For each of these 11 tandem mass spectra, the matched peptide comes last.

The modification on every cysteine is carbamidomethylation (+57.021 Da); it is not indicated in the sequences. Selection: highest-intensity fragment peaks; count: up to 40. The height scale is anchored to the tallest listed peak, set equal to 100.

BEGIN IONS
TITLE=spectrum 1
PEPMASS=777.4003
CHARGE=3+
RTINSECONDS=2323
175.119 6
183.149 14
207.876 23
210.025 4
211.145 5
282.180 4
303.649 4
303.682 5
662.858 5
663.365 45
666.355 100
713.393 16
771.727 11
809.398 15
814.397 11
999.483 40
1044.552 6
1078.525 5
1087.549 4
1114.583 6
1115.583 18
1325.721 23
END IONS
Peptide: RVQITDNGDTRFIPGEQVER - 0.90
Chemical formula: C98H160N32O34 | Calculated monoisotopic mass: 2329.1775 Da | Intensity explained: 61% | Cleavages seen: 5 of 19 | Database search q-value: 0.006 | Observed mass: 2329.179 Da | Order not shown by the fragments: V2-D6, N7-D9, T10-I13, P14-E19
Peaks accounted for:
| m/z | ion |
|---|---|
| 175.119 | y1+ |
| 183.149 | IP-CO internal |
| 211.145 | IP internal |
| 666.355 | y11++ |
| 713.393 | b6+ |
| 771.727 | p-NH3+++ |
| 809.398 | y14++ |
| 814.397 | y7+ |
| 999.483 | b9+ |
| 1078.525 | b19++ |
| 1087.549 | y19++ |

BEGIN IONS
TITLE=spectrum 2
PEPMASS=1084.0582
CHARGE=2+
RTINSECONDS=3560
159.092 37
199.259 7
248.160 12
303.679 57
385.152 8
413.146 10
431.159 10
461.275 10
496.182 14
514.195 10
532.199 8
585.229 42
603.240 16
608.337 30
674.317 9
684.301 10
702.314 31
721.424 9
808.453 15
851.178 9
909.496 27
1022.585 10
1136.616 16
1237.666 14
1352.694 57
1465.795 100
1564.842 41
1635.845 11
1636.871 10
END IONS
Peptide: EDWTAVIDTNLTSLFNVTK - 0.99
Chemical formula: C97H151N23O33 | Calculated monoisotopic mass: 2166.0845 Da | Intensity explained: 82% | Cleavages seen: 14 of 18 | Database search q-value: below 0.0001 | Observed mass: 2166.102 Da | Order not shown by the fragments: E1-W3, N16-V17, T18-K19
Peaks accounted for:
| m/z | ion |
|---|---|
| 159.092 | immonium W |
| 248.160 | y2+ |
| 413.146 | b3-H2O+ |
| 431.159 | b3+ |
| 461.275 | y4+ |
| 514.195 | b4-H2O+ |
| 532.199 | b4+ |
| 585.229 | b5-H2O+ |
| 603.240 | b5+ |
| 608.337 | y5+ |
| 674.317 | a6+ |
| 684.301 | b6-H2O+ |
| 702.314 | b6+ |
| 721.424 | y6+ |
| 808.453 | y7+ |
| 909.496 | y8+ |
| 1022.585 | y9+ |
| 1136.616 | y10+ |
| 1237.666 | y11+ |
| 1352.694 | y12+ |
| 1465.795 | y13+ |
| 1564.842 | y14+ |

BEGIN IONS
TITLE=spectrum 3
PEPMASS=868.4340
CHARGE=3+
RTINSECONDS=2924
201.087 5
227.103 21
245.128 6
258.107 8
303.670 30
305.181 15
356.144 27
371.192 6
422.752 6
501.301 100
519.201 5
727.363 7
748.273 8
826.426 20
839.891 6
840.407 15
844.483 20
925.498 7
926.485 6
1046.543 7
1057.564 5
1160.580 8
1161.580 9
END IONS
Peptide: QELVAEGVVPEEYGGDSPFVPVSAK - 0.90
Chemical formula: C117H179N27O40 | Calculated monoisotopic mass: 2602.2803 Da | Intensity explained: 80% | Cleavages seen: 10 of 24 | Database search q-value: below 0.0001 | Observed mass: 2602.280 Da | Order not shown by the fragments: Q1-E2, V4-G7, P10-Y13, D16-S17, P18-V20, P21-V22, S23-K25
Peaks accounted for:
| m/z | ion |
|---|---|
| 201.087 | AE internal |
| 227.103 | PE internal |
| 245.128 | PF internal |
| 258.107 | b2+ |
| 305.181 | y3+ |
| 356.144 | PEE internal |
| 371.192 | b3+ |
| 422.752 | y8++ |
| 501.301 | y5+ |
| 727.363 | b7+ |
| 826.426 | b8+ |
| 839.891 | y16++ |
| 844.483 | y8+ |
| 925.498 | b9+ |
| 1046.543 | y10+ |
| 1160.580 | y12+ |
| 1161.580 | y12+ 13C |

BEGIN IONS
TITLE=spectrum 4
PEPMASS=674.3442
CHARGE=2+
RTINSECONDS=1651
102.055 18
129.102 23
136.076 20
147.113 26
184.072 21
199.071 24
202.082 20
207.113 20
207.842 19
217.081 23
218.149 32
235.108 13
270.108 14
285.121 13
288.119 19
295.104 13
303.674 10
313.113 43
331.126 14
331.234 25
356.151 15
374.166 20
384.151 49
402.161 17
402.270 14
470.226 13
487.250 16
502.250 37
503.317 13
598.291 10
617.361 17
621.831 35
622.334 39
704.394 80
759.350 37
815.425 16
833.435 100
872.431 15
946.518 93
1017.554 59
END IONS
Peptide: GGSEALESNTALAK - 0.99
Chemical formula: C55H94N16O23 | Calculated monoisotopic mass: 1346.6678 Da | Intensity explained: 71% | Cleavages seen: 11 of 13 | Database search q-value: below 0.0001 | Observed mass: 1346.674 Da | Order not shown by the fragments: G1-S3
Peaks accounted for:
| m/z | ion |
|---|---|
| 102.055 | immonium E |
| 129.102 | y1-H2O+ |
| 147.113 | y1+ |
| 184.072 | b3-H2O+ |
| 199.071 | SE-H2O internal |
| 202.082 | b3+ |
| 217.081 | SE internal |
| 218.149 | y2+ |
| 270.108 | SEA-H2O internal |
| 288.119 | SEA internal |
| 313.113 | b4-H2O+ |
| 331.126 | b4+ |
| 331.234 | y3+ |
| 374.166 | a5+ |
| 384.151 | b5-H2O+ |
| 402.161 | b5+ |
| 402.270 | y4+ |
| 503.317 | y5+ |
| 617.361 | y6+ |
| 704.394 | y7+ |
| 815.425 | y8-H2O+ |
| 833.435 | y8+ |
| 946.518 | y9+ |
| 1017.554 | y10+ |

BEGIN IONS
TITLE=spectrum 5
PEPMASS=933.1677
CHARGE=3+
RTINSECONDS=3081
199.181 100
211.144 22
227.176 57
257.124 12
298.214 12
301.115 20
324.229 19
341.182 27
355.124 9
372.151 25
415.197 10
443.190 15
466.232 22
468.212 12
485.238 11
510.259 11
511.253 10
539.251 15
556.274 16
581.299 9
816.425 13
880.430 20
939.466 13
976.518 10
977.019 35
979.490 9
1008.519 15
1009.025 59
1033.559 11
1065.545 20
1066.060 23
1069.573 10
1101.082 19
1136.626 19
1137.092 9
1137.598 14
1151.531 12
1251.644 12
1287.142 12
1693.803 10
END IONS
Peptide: LIADNAALPIIFVTGHGDVPM[Oxidation]AVSTMK - 0.85 / LIADNAALPIIFVTGHGDVPMAVSTM[Oxidation]K - 0.05
Positional isomers that this scan does not fully resolve.
Chemical formula: C125H205N31O37S2 | Calculated monoisotopic mass: 2796.4554 Da | Intensity explained: 50% | Cleavages seen: 7 of 26 | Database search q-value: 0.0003 | Observed mass: 2796.481 Da | Order not shown by the fragments: D4-L8, P9-H16, G17-D18, P20-V23, S24-K27
Peaks accounted for (first sequence):
| m/z | ion |
|---|---|
| 199.181 | a2+ |
| 227.176 | b2+ |
| 257.124 | NAA internal |
| 298.214 | b3+ |
| 301.115 | ADN internal |
| 324.229 | LPI internal |
| 372.151 | ADNA internal |
| 466.232 | y4+ |
| 510.259 | b5-NH3+ |
| 539.251 | y10-NH3++ |
| 581.299 | b6-NH3+ |
| 816.425 | y8-CH4SO+ |
| 880.430 | y8+ |
| 976.518 | y19-CH4SO++ |
| 979.490 | y9+ |
| 1008.519 | y19++ |
| 1151.531 | y11+ |
| 1251.644 | b25-H2O++ |

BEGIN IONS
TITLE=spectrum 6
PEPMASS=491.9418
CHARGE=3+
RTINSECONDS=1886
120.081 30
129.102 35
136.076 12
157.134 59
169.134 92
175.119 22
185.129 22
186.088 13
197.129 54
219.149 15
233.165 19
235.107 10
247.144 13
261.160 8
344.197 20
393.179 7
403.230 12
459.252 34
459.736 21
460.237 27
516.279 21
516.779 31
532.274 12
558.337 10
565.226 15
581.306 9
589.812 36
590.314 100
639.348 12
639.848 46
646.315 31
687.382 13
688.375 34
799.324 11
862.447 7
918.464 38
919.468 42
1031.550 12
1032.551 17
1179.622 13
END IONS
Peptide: VPVFLGSKNEVER - 0.99
Chemical formula: C66H108N18O20 | Calculated monoisotopic mass: 1472.7987 Da | Intensity explained: 44% | Cleavages seen: 8 of 12 | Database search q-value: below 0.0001 | Observed mass: 1472.804 Da | Order not shown by the fragments: V1-P2, G6-K8, V11-E12
Peaks accounted for:
| m/z | ion |
|---|---|
| 120.081 | immonium F |
| 169.134 | a2+ |
| 175.119 | y1+ |
| 197.129 | b2+ |
| 344.197 | PVF internal |
| 403.230 | y3+ |
| 459.736 | y8++ |
| 516.279 | y9++ |
| 532.274 | y4+ |
| 589.812 | y10++ |
| 639.348 | y11++ |
| 646.315 | y5+ |
| 918.464 | y8+ |
| 919.468 | y8+ 13C |
| 1031.550 | y9+ |

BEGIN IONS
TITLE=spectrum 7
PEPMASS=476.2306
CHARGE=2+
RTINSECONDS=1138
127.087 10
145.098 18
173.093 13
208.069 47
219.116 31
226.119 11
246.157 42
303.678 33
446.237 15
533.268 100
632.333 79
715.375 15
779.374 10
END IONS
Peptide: ATM[Oxidation]VSAEAR - 0.99
Chemical formula: C37H66N12O15S | Calculated monoisotopic mass: 950.4491 Da | Intensity explained: 69% | Cleavages seen: 5 of 8 | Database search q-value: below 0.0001 | Observed mass: 950.447 Da | Order not shown by the fragments: A1-T2, A6-E7, A8-R9
Peaks accounted for:
| m/z | ion |
|---|---|
| 145.098 | a2+ |
| 173.093 | b2+ |
| 246.157 | y2+ |
| 446.237 | y4+ |
| 533.268 | y5+ |
| 632.333 | y6+ |
| 715.375 | y7-CH4SO+ |
| 779.374 | y7+ |

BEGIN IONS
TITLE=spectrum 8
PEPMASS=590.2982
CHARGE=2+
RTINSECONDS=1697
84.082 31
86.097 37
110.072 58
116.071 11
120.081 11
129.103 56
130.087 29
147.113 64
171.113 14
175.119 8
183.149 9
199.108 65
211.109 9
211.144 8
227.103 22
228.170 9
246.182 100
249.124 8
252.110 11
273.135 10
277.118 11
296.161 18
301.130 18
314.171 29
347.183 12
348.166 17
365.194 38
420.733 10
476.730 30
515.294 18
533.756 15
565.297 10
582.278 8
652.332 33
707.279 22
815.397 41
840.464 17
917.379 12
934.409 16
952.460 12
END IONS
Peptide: LNHYSFGDVK - 0.99
Chemical formula: C54H78N14O16 | Calculated monoisotopic mass: 1178.5720 Da | Intensity explained: 71% | Cleavages seen: 7 of 9 | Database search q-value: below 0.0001 | Observed mass: 1178.582 Da | Order not shown by the fragments: F6-D8
Peaks accounted for:
| m/z | ion |
|---|---|
| 84.082 | immonium K-NH3 |
| 86.097 | immonium L/I |
| 110.072 | immonium H |
| 120.081 | immonium F |
| 129.103 | y1-H2O+ |
| 130.087 | y1-NH3+ |
| 147.113 | y1+ |
| 211.109 | b2-NH3+ |
| 228.170 | y2-H2O+ |
| 246.182 | y2+ |
| 252.110 | NH internal |
| 273.135 | HY-CO internal |
| 301.130 | HY internal |
| 347.183 | b3-H2O+ |
| 348.166 | b3-NH3+ |
| 365.194 | b3+ |
| 476.730 | y8++ |
| 533.756 | y9++ |
| 565.297 | y5+ |
| 652.332 | y6+ |
| 815.397 | y7+ |
| 917.379 | b8-NH3+ |
| 934.409 | b8+ |
| 952.460 | y8+ |

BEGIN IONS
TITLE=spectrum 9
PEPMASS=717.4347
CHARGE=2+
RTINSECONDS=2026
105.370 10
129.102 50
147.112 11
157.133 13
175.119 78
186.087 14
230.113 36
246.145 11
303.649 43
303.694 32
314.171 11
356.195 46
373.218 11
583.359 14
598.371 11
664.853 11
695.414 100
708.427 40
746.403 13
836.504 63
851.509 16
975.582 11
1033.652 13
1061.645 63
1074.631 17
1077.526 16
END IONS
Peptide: TGAIVRGPVPLPTR - 0.90
Chemical formula: C64H112N20O17 | Calculated monoisotopic mass: 1432.8514 Da | Intensity explained: 56% | Cleavages seen: 5 of 13 | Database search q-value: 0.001 | Observed mass: 1432.855 Da | Order not shown by the fragments: T1-A3, I4-R6, G7-V9, P10-L11, P12-T13
Peaks accounted for:
| m/z | ion |
|---|---|
| 175.119 | y1+ |
| 230.113 | b3+ |
| 356.195 | y3-NH3+ |
| 373.218 | y3+ |
| 583.359 | y5+ |
| 598.371 | b6+ |
| 708.427 | p-H2O++ |
| 836.504 | y8+ |
| 851.509 | b9+ |
| 975.582 | y9-NH3+ |
| 1033.652 | a11+ |
| 1061.645 | b11+ |
| 1074.631 | y10-NH3+ |

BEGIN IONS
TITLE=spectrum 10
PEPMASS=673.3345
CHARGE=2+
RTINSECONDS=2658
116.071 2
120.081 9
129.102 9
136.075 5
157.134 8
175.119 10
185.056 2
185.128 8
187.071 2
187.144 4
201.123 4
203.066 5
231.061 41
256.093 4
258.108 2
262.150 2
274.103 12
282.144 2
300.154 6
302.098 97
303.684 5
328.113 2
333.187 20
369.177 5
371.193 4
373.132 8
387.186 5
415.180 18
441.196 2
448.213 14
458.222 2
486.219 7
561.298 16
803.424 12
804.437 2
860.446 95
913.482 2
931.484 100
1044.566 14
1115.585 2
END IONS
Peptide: DDALAGELLDASR - 0.99
Chemical formula: C55H92N16O23 | Calculated monoisotopic mass: 1344.6521 Da | Intensity explained: 88% | Cleavages seen: 10 of 12 | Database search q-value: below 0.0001 | Observed mass: 1344.654 Da | Order not shown by the fragments: E7-L8
Peaks accounted for:
| m/z | ion |
|---|---|
| 157.134 | AL-CO internal |
| 175.119 | y1+ |
| 185.128 | AL internal |
| 187.071 | DA internal |
| 203.066 | a2+ |
| 231.061 | b2+ |
| 258.108 | AGE internal |
| 262.150 | y2+ |
| 274.103 | a3+ |
| 300.154 | DAL internal |
| 302.098 | b3+ |
| 333.187 | y3+ |
| 371.193 | DALA internal |
| 387.186 | a4+ |
| 415.180 | b4+ |
| 448.213 | y4+ |
| 458.222 | a5+ |
| 486.219 | b5+ |
| 561.298 | y5+ |
| 803.424 | y7+ |
| 860.446 | y8+ |
| 931.484 | y9+ |
| 1044.566 | y10+ |

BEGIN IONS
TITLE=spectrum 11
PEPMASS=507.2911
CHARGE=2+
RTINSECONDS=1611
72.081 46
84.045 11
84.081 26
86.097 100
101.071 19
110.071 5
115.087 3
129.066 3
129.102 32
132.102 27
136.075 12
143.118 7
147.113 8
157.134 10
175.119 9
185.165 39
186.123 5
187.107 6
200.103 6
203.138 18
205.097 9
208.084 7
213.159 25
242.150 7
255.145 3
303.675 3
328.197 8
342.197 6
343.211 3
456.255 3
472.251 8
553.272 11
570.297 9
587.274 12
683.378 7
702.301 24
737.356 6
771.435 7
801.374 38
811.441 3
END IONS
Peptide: GKQAANIQAI - 0.99
Chemical formula: C43H76N14O14 | Calculated monoisotopic mass: 1012.5665 Da | Intensity explained: 43% | Cleavages seen: 6 of 9 | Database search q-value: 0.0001 | Observed mass: 1012.568 Da | Order not shown by the fragments: G1-K2, Q3-A5
Peaks accounted for:
| m/z | ion |
|---|---|
| 84.045 | immonium Q-NH3 |
| 84.081 | immonium K-NH3 |
| 86.097 | immonium L/I |
| 101.071 | immonium Q |
| 132.102 | y1+ |
| 186.123 | b2+ |
| 203.138 | y2+ |
| 328.197 | KQA internal |
| 342.197 | b7++ |
| 456.255 | b5+ |
| 553.272 | b6-NH3+ |
| 570.297 | b6+ |
| 683.378 | b7+ |
| 811.441 | b8+ |
Likely interfering peptide: VLVDDEAPR, charge 2, m/z 507.27; its peaks: y1+ 175.119, b2+ 213.159, y3+ 343.211, y4+ 472.251, y5+ 587.274, y6+ 702.301, y7+ 801.374

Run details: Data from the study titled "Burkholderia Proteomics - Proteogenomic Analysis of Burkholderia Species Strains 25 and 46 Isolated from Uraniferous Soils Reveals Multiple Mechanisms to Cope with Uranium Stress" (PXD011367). The sample was sourced from Burkholderia sp. H5.7(2011). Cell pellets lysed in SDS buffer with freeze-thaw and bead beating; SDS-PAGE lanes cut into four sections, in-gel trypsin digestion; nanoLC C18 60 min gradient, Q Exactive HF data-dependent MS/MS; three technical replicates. Proteins were proteolysed with trypsin.